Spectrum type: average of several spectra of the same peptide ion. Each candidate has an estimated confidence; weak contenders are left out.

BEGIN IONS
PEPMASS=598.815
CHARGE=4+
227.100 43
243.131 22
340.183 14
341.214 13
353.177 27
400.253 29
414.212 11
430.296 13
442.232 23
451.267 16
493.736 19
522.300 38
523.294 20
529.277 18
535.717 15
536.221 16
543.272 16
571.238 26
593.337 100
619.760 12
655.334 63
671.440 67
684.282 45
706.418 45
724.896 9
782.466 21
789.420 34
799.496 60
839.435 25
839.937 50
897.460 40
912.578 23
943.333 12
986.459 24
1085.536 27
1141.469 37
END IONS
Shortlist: {"VVGVHMC[+57.0215]GDDAPEIIQGIAIAVK": "fairly confident"}
Modified residues: carbamidomethylation on C7 | Chemical formula: C104H174N28O32S2 | Calculated monoisotopic mass: 2391.2290 Da | Bond coverage: 8 of 22 | Stretches of unproven order: V1-D10, G17-A19, I20-K23
Fragment matches:
430.30,y4
671.44,y7 +GIA
799.50,y8 +Q
400.25,y8²⁺
912.58,y9 +I
535.72,b10²⁺
1141.47,b11 +A
571.24,b11²⁺
619.76,b12²⁺ +P
684.28,b13²⁺ +E
782.47,y8-NH3
340.18,internal-PEI
536.22,b10²⁺ M+1

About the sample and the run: The material is from Zea mays. Fragmentation used: CID.